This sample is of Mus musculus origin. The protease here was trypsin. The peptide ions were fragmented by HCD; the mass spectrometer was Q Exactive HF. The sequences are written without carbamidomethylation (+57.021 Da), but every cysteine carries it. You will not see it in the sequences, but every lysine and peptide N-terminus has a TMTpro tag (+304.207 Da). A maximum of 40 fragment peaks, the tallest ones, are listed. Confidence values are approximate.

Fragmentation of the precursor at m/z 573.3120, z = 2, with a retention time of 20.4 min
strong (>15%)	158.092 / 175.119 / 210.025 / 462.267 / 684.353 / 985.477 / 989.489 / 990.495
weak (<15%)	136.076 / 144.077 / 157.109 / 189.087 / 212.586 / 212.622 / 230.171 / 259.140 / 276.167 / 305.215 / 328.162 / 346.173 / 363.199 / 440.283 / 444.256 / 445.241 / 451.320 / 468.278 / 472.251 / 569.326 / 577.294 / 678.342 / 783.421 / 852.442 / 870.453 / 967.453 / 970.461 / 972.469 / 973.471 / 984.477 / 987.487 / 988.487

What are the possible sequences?
- YTDVSTR, 99%

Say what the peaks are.
136.08 = immonium Y, 157.11 = y1-H2O, 158.09 = y1-NH3, 175.12 = y1, 189.09 = int(ST), 259.14 = y2-NH3, 276.17 = y2, 305.22 = tag ion, 346.17 = y3-NH3, 363.20 = y3, 440.28 = a1, 444.26 = y4-H2O, 445.24 = y4-NH3, 462.27 = y4, 468.28 = b1, 569.33 = b2, 577.29 = y5, 678.34 = y6, 684.35 = b3, 783.42 = b4, 852.44 = b5-H2O, 870.45 = b5

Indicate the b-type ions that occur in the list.
b1, b2, b3, b4 and b5.